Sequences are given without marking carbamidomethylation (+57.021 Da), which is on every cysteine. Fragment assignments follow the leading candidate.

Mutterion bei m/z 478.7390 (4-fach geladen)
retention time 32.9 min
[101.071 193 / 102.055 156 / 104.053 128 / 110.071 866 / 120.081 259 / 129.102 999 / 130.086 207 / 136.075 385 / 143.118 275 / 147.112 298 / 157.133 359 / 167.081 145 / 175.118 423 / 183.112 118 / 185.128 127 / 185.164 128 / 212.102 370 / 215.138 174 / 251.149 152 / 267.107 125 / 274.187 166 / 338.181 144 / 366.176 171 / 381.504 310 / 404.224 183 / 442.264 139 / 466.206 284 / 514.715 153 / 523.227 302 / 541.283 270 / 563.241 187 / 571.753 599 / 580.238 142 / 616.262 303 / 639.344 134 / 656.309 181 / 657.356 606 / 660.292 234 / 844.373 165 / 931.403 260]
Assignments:
- y1, 175.118
- y3, 404.224
- y4, 541.283
- y5, 656.309
- y7, 844.373
- y8, 931.403
- y8^2, 466.206
- y9^2, 523.227
- y10^2, 571.753
- y10^3, 381.504
- b6, 657.356
- y9-NH3^2, 514.715
- y10-NH3^2, 563.241
- b6-H2O, 639.344
- internal-AI-CO, 157.133
- internal-AI, 185.128
- internal-PN, 212.102
- internal-KLEA, 442.264
- immonium Q, 101.071
- immonium E, 102.055
- immonium M, 104.053
- immonium H, 110.071
Matches: {"NTKLEAIPNSGMDHTQR": 0.99}
Modified residues: none
Calculated monoisotopic mass: 1910.9269 Da
Matched intensity: 59%
Source protein: Choline transporter-like protein 1 (SLC44A1, Q8WWI5)
Measured neutral mass: 1910.927 Da
Residues the ladder does not order: N1-A6, G11-M12, T15-Q16

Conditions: The sample was obtained from Homo sapiens. The sample: method: strong cation exchange fractionation; extract: strong cation exchange peptide fraction; fraction: SCX fraction X. Enzyme used for proteolysis: trypsin. MS/MS fragmentation: HCD.